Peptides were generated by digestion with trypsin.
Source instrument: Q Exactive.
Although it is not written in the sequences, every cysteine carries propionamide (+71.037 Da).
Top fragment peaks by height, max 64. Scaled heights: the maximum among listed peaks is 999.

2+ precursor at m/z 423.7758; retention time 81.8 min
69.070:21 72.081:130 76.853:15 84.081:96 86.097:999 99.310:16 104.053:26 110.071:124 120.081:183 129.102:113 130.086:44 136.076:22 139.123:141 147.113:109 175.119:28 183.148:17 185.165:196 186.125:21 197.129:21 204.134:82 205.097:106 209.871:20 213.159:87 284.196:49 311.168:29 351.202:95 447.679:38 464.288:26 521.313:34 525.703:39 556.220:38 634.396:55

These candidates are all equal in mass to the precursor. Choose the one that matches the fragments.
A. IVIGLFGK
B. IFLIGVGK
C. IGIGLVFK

(A)

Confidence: high, 99%
Peaks accounted for: L/I immonium at 86.097, a2 at 185.165, F immonium at 120.081, V immonium at 72.081, y1-H2O at 129.102, y1 at 147.113, FG internal at 205.097, K-NH3 immonium at 84.081, y3 at 351.202, b2 at 213.159, y2 at 204.134, y6 at 634.396, IGL internal at 284.196, y1-NH3 at 130.086, y5 at 521.313, y4 at 464.288, y2-H2O at 186.125